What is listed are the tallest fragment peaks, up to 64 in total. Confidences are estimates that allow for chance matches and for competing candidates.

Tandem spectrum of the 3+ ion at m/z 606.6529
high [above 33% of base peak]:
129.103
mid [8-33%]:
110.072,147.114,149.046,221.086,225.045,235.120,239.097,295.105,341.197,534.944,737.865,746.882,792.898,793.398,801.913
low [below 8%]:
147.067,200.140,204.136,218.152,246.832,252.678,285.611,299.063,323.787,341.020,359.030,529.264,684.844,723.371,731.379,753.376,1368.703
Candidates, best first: {"SKPHVNIGTIGHVDHGK + a sodium ion in place of a proton (+21.982 Da) (site open)": "possible"}
Precursor neutral mass: 1816.937 Da
Matched peaks:
H immonium	110.072
y1-H2O	129.103
y1	147.114
y2	204.136
y3	341.197
y15+++	534.944
y13++	684.844
y14++	753.376
y15-H2O++	792.898
y15-NH3++	793.398
y15++	801.913
y13	1368.703

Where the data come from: Organism(s): Saccharomyces cerevisiae. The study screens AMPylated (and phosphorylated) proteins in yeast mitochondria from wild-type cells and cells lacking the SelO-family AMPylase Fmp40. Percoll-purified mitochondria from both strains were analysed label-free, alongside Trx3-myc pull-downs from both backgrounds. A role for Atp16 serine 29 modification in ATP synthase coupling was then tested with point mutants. Digest: trypsin. The fragments were produced by HCD.